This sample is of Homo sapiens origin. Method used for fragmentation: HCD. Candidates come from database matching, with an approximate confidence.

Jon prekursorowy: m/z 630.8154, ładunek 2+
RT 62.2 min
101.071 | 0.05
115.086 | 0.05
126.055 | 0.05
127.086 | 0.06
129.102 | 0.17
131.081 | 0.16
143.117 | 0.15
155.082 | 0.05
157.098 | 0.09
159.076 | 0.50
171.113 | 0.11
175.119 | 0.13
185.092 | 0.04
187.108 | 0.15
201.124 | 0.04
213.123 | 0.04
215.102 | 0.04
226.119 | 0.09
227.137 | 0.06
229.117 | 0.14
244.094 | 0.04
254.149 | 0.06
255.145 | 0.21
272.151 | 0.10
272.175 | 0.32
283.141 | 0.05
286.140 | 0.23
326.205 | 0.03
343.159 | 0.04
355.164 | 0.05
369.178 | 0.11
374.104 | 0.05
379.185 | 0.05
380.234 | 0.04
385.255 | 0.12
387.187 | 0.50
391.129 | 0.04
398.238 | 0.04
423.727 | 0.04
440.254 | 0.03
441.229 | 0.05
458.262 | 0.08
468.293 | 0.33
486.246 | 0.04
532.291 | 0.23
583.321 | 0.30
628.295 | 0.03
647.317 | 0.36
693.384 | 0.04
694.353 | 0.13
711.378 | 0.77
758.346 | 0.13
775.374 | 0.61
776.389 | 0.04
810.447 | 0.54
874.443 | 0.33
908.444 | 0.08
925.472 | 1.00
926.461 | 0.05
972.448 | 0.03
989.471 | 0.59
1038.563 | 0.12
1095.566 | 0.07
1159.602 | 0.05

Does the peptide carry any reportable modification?
Yes, it is modified: oxidation on M8.

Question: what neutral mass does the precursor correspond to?
In daltons, 1259.616, from (m/z − 1.00728) × 2.

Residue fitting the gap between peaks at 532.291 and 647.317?
Delta = 115.026; match: aspartate (D) (residue mass 115.027).

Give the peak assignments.
175.119 y(1) +R | 272.175 y(2) +P | 385.255 y(3) +L | 532.291 y(4) +M(+15.99) | 647.317 y(5) +D | 775.374 y(6) +Q | 874.443 y(7) +V | 159.076 b(2) +TG | 387.187 b(4) +LD | 255.145 y(2)-NH3 | 468.293 y(4)-CH4SO | 583.321 y(5)-CH4SO | 711.378 y(6)-CH4SO | 758.346 y(6)-NH3 | 379.185 y(6)-H2O^2+ | 810.447 y(7)-CH4SO | 925.472 y(8)-CH4SO | 1038.563 y(9)-CH4SO | 254.149 b(3)-H2O | 369.178 b(4)-H2O | 131.081 a(2) | 143.117 int(GL-CO) | 171.113 int(GL) | 187.108 int(DV-CO) | 201.124 int(LD-CO) | 215.102 int(DV) | 229.117 int(LD) | 244.094 int(QD) | 286.140 int(GLD) | 343.159 int(DVQ) | 391.129 int(QDM(+15.99)) | 101.071 imm(Q)

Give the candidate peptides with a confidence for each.
TGLDVQDM(+15.99)LPR [99%]